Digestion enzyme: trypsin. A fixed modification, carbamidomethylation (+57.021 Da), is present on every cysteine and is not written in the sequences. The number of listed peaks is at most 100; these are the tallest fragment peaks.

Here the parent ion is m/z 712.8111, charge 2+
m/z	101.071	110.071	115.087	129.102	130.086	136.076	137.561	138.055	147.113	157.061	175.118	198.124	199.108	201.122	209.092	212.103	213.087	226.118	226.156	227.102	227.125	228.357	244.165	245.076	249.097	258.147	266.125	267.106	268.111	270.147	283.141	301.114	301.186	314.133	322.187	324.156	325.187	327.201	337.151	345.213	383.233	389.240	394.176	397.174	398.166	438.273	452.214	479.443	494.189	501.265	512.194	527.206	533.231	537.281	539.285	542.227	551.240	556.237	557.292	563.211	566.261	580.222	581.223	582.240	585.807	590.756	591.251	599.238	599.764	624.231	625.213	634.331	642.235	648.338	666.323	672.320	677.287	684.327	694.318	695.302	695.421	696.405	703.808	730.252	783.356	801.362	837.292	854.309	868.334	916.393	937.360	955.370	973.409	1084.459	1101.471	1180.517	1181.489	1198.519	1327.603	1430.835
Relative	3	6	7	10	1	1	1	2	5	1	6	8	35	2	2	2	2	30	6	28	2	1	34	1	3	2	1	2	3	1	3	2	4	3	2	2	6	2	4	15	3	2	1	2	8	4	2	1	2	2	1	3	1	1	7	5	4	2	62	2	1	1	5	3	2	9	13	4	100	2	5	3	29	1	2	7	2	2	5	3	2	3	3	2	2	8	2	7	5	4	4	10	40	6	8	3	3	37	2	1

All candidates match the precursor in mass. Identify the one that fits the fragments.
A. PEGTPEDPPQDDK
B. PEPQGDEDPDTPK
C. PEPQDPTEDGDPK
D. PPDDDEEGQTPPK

It's B: PEPQGDEDPDTPK.

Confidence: very strong, 99%
Peak identities:
| m/z | ion |
|---|---|
| 101.071 | imm Q |
| 129.102 | y_1-H2O |
| 130.086 | y_1-NH3 |
| 147.113 | y_1 |
| 198.124 | internal PQ-CO |
| 199.108 | a_2 |
| 209.092 | b_2-H2O |
| 213.087 | internal DP |
| 226.118 | internal PQ |
| 226.156 | y_2-H2O |
| 227.102 | b_2 |
| 244.165 | y_2 |
| 245.076 | internal DE |
| 283.141 | internal PQG |
| 301.114 | internal QGD |
| 314.133 | internal PDT |
| 324.156 | b_3 |
| 327.201 | y_3-H2O |
| 345.213 | y_3 |
| 398.166 | internal PQGD |
| 452.214 | b_4 |
| 527.206 | internal PQGDE |
| 539.285 | y_5-H2O |
| 542.227 | y_10-H2O++ |
| 551.240 | y_10++ |
| 557.292 | y_5 |
| 590.756 | y_11-H2O++ |
| 591.251 | y_11-NH3++ |
| 599.764 | y_11++ |
| 642.235 | internal PQGDED |
| 672.320 | y_6 |
| 703.808 | prec-H2O++ |
| 783.356 | y_7-H2O |
| 801.362 | y_7 |
| 868.334 | b_8 |
| 916.393 | y_8 |
| 973.409 | y_9 |
| 1101.471 | y_10 |
| 1180.517 | y_11-H2O |
| 1181.489 | y_11-NH3 |
| 1198.519 | y_11 |